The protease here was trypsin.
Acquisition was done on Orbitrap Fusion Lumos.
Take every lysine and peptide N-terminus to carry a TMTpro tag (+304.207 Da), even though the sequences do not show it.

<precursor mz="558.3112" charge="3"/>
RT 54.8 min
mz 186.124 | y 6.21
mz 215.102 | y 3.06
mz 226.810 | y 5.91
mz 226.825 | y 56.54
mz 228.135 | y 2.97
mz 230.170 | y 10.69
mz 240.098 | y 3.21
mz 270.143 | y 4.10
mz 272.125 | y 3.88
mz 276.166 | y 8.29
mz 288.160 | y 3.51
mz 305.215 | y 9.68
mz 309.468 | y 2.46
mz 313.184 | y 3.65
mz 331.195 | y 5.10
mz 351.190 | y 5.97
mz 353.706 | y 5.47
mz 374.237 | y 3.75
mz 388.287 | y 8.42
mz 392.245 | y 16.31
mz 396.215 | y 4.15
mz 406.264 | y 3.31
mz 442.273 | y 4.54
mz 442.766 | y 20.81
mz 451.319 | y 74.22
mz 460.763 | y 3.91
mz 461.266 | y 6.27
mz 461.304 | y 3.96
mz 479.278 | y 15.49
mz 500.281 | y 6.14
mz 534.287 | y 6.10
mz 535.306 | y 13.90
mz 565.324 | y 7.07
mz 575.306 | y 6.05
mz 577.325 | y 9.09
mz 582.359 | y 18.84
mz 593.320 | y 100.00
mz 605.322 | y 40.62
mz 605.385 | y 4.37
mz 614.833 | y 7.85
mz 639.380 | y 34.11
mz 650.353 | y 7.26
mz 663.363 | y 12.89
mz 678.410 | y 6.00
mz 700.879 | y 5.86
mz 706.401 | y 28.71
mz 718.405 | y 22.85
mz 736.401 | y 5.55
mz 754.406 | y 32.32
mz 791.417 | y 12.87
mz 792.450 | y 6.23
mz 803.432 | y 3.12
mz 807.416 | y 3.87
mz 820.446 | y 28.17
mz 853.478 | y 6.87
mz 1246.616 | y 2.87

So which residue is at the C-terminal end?
Lysine, symbol K.

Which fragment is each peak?
  451.319 y1
  582.359 y2
  639.380 y3
  754.406 y4
  853.478 y5
  392.245 b1
  479.278 b2
  593.320 b3
  706.401 b4
  820.446 b5
  736.401 y4-H2O
  461.266 b2-H2O
  575.306 b3-H2O
  565.324 a3
  678.410 a4
  792.450 a5
  215.102 int VD
  228.135 int NL
  272.125 int VDG
  305.215 whole tag

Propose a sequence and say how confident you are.
SSNLNVDGMK [99%]

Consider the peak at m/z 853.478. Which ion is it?
You are looking at y5 at m/z 853.478, which corresponds to the last 5 residues (VDGMK), charge 1+.